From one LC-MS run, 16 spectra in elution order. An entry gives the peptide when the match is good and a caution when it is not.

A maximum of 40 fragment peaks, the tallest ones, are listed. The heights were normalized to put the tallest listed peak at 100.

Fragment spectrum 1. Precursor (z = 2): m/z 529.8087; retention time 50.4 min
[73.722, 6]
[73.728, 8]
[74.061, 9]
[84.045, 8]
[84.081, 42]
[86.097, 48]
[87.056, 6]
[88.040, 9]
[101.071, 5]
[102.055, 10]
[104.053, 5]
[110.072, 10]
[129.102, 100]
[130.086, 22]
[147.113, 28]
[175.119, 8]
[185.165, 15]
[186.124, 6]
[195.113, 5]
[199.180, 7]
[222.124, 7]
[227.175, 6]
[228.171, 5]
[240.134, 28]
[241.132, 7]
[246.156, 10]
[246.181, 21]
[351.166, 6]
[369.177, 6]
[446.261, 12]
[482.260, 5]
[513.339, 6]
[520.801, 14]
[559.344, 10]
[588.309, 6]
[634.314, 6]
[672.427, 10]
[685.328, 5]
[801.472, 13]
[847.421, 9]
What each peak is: 147.11 y1+ | 246.18 y2+ | 446.26 y4+ | 559.34 y5+ | 672.43 y6+ | 801.47 y7+ | 129.10 y1-H2O+ | 130.09 y1-NH3+ | 228.17 y2-H2O+ | 240.13 b2-H2O+ | 369.18 b3-H2O+ | 482.26 b4-H2O+ | 102.06 a1+ | 520.80 precursor-H2O++ | 199.18 internal LI-CO | 227.18 internal LI | 84.05 immonium E-H2O | 84.08 immonium K-NH3 | 86.10 immonium L/I
Possible identities: {"EKELIAEVK": "very strong"}
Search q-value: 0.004
Stretches of unproven order: E1-K2, A6-E7

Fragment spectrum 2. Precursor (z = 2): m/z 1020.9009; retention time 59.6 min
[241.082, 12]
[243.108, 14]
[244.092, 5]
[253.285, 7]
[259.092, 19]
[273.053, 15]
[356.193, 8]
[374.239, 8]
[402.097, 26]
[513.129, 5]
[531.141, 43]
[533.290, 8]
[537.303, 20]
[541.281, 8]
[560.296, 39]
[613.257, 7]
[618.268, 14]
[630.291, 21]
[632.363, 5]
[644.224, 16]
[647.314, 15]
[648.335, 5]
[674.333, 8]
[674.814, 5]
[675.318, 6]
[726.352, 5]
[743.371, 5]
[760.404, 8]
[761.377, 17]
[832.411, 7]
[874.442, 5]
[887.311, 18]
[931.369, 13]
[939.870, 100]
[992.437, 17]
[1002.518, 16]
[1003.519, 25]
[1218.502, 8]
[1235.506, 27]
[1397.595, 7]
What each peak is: -
Possible identities: unidentified

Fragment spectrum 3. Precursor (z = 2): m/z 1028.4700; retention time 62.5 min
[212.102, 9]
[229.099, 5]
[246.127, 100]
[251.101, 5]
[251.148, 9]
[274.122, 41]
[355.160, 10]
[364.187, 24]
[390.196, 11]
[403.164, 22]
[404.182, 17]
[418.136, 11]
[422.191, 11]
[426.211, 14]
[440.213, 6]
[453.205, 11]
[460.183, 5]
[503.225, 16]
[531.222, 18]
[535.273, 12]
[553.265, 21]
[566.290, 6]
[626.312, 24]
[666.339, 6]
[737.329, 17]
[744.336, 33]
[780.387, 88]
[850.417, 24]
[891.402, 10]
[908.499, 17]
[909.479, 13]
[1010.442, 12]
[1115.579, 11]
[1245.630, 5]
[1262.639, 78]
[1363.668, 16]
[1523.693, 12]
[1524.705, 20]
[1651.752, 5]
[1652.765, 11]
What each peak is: -
Possible identities: unidentified

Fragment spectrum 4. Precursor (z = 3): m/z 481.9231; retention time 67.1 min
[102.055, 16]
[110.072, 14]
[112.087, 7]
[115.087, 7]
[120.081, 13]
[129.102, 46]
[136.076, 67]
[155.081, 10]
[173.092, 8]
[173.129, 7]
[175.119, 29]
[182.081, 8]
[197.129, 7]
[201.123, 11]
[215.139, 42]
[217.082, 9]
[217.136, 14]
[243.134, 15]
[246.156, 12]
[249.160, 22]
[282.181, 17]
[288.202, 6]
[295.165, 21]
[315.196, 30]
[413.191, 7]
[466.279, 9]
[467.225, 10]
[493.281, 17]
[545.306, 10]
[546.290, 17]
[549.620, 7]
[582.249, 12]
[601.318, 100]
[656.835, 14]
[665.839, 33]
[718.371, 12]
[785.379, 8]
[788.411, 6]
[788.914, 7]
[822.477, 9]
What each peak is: -
Possible identities: no confident match

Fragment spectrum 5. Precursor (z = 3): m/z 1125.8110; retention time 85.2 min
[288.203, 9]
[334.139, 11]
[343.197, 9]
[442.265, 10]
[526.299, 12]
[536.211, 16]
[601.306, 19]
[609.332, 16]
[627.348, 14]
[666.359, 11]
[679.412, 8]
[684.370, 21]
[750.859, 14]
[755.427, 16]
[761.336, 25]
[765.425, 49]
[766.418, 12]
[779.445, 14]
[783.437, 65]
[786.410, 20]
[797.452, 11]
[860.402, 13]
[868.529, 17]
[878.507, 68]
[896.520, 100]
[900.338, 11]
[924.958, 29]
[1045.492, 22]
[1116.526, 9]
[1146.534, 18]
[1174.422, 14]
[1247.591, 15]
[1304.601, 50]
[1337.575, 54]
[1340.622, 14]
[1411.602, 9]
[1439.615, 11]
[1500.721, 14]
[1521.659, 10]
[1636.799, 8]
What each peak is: -
Possible identities: unknown

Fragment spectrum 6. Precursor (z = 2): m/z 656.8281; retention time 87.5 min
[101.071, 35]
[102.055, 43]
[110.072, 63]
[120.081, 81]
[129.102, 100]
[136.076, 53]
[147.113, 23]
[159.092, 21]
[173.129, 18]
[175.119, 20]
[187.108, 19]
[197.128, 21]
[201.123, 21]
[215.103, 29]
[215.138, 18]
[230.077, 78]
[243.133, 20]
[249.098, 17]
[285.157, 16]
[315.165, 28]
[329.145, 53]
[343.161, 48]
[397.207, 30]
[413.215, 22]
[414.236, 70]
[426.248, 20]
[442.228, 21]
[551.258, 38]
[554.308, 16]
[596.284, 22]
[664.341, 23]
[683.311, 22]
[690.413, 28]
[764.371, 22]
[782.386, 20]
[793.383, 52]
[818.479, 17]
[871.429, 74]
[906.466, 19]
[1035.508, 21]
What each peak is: -
Possible identities: unidentified

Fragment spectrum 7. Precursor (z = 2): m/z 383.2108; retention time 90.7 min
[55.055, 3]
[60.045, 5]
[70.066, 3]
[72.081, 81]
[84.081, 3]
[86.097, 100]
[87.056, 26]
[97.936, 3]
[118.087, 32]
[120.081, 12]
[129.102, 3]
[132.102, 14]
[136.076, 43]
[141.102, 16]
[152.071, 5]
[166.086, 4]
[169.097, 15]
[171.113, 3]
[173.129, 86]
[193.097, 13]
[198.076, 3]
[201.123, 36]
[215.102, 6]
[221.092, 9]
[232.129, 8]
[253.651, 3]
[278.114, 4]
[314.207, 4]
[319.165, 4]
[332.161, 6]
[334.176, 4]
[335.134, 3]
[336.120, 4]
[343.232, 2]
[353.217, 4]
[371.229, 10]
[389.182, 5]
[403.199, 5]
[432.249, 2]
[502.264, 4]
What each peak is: 118.09 y1+ | 232.13 y2+ | 201.12 b2+ | 314.21 b3+ | 371.23 b4+ | 215.10 y2-NH3+ | 353.22 b4-H2O+ | 60.05 a1+ | 173.13 a2+ | 343.23 a4+ | 171.11 internal IG | 193.10 internal GY-CO | 221.09 internal GY | 278.11 internal YN | 334.18 internal IGY | 335.13 internal GYN | 72.08 immonium V | 86.10 immonium L/I | 87.06 immonium N | 136.08 immonium Y
Possible identities: {"SLIGYNV": "weak"}

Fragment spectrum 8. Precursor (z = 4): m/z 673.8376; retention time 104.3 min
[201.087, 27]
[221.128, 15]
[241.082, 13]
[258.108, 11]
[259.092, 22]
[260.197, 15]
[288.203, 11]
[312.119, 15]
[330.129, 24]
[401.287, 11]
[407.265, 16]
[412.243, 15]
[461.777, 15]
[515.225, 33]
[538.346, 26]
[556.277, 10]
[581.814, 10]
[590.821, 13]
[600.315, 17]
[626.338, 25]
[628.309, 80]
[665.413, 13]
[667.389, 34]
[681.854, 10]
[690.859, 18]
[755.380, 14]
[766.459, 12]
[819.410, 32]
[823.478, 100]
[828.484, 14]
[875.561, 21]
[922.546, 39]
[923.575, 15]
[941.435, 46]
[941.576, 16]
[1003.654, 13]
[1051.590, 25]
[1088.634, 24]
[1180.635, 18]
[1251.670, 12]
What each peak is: 288.20 y2+ | 401.29 y3+ | 538.35 y4+ | 667.39 y5+ | 766.46 y6+ | 823.48 y7+ | 412.24 y7++ | 922.55 y8+ | 461.78 y8++ | 1051.59 y9+ | 1180.64 y10+ | 590.82 y10++ | 1251.67 y11+ | 626.34 y11++ | 690.86 y12++ | 755.38 y13++ | 819.41 y15++ | 515.23 b4+ | 628.31 b5+ | 941.44 b8+ | 556.28 b10++ | 581.81 y10-H2O++ | 681.85 y12-H2O++ | 221.13 a2+ | 600.32 a5+ | 201.09 internal AE | 241.08 internal EE-H2O | 258.11 internal GAE | 259.09 internal EE | 312.12 internal AEE-H2O | 330.13 internal AEE
Possible identities: {"TFEHIPSEIGAEEAEEVGVEHLLR picked at isotope +1": "strong"}
Stretches of unproven order: T1-H4, P6-E8, L23-R24
Probably mixed in: SGSLKEILIFIK, charge 2, m/z 674.42; its peaks: 260.20 y2+ | 407.27 y3+ | 828.48 b8+ | 875.56 y7+ | 1003.65 y8+ | 1088.63 b10+

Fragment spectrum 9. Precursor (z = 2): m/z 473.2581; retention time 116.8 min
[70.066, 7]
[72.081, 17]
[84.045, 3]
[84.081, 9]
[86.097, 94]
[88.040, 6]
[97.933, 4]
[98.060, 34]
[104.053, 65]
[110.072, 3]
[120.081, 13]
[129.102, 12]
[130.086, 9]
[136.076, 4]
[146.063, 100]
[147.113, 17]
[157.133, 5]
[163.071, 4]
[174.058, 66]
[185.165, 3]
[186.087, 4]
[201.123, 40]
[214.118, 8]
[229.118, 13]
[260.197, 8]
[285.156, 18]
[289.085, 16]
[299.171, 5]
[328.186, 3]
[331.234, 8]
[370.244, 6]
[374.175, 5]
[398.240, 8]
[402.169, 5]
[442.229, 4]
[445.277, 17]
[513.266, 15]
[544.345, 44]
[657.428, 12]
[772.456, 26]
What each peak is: 147.11 y1+ | 260.20 y2+ | 657.43 y6+ | 772.46 y7+ | 174.06 b1+ | 289.09 b2+ | 129.10 y1-H2O+ | 130.09 y1-NH3+ | 146.06 a1+ | 285.16 internal NLG | 398.24 internal NLGL | 84.08 immonium K-NH3 | 86.10 immonium L/I | 88.04 immonium D | 104.05 immonium M
Possible identities: {"(ac)-MDNLGLLK": "very weak", "(ac)-MDLNGLLK": "very weak"}

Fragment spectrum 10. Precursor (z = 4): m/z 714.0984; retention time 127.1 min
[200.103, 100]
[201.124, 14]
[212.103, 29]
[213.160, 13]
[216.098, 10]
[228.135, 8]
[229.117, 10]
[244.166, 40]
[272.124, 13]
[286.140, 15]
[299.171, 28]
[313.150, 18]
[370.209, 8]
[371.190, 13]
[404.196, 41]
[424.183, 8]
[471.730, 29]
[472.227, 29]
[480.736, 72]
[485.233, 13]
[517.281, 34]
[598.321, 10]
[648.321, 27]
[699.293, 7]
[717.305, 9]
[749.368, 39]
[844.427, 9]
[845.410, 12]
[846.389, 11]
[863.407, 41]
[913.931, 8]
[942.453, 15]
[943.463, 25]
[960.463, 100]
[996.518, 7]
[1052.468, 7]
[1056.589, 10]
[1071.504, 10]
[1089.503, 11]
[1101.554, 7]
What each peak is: -
Possible identities: unassigned

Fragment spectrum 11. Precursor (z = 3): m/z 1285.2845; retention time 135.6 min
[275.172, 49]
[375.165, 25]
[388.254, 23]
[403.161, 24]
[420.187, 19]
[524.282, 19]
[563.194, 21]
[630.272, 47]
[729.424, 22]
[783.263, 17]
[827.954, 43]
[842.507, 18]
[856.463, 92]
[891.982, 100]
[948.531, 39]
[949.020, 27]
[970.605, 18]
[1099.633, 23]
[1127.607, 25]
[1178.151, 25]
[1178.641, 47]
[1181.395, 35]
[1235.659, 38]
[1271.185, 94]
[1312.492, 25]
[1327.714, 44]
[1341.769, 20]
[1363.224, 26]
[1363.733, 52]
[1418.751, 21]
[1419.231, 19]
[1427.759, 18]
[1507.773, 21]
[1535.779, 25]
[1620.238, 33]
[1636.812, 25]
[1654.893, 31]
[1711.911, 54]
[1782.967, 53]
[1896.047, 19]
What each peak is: -
Possible identities: unidentified

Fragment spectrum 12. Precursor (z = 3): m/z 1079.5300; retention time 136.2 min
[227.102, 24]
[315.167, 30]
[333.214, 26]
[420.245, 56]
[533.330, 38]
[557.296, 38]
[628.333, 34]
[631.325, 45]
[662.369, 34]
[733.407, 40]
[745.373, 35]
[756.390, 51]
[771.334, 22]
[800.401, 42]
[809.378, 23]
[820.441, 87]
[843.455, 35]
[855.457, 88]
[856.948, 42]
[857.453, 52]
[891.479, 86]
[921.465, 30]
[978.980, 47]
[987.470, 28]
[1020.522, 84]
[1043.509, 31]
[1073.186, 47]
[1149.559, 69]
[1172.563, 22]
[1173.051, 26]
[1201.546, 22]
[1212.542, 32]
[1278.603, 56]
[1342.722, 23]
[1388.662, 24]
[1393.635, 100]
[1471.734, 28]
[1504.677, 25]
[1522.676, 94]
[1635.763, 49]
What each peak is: -
Possible identities: unknown

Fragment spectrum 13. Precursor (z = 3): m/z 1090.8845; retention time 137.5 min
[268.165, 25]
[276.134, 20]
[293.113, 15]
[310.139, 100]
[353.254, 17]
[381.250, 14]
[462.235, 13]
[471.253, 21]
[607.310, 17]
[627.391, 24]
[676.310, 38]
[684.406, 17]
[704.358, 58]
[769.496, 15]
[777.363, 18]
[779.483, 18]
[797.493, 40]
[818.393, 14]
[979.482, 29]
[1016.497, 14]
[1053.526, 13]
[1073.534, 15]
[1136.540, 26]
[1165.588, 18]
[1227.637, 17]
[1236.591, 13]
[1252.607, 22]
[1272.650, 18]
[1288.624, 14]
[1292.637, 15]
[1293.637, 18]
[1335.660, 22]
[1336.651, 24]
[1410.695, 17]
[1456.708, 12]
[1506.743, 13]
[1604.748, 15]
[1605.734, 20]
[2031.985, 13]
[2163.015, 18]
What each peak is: 607.31 y6+ | 704.36 y7+ | 979.48 y9+ | 1165.59 y11+ | 1252.61 y12+ | 1410.70 y14+ | 1236.59 y23++ | 1053.53 b19++ | 1506.74 y28-NH3++ | 462.24 internal LGQY
Possible identities: {"LKSENQVLGQYIENLMSASSVFQPTNTGSK": "weak"}

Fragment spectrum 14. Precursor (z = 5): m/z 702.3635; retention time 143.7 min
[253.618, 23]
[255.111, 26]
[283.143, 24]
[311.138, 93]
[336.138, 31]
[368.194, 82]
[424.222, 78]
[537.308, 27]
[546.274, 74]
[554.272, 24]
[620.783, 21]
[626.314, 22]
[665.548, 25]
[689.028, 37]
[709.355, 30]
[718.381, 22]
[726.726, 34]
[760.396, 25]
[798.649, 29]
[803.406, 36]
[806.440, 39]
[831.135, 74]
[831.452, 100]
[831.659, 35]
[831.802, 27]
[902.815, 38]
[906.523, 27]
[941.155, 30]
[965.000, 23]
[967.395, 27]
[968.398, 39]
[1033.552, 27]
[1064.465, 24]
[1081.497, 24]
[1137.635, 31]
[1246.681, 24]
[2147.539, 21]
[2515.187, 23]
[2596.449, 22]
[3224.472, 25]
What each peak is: -
Possible identities: no confident match

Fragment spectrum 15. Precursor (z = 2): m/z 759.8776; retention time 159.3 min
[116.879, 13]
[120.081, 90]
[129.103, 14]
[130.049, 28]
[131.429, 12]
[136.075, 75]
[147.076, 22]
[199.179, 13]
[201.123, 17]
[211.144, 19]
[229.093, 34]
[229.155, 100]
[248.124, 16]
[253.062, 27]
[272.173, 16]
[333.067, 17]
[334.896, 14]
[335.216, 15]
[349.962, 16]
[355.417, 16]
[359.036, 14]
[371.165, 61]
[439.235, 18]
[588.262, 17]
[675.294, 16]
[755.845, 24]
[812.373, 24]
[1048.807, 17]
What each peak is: -
Possible identities: no peptide assigned

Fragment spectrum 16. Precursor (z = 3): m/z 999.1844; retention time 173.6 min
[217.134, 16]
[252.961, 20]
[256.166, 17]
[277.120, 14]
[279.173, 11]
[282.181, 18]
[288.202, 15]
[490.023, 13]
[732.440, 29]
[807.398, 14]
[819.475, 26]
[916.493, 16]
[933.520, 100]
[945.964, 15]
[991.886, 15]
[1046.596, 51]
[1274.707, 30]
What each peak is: -
Possible identities: no reliable match

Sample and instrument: The origin of the sample is Nematostella vectensis. Protease for the digest: trypsin. Which instrument and fragmentation? Q Exactive and HCD.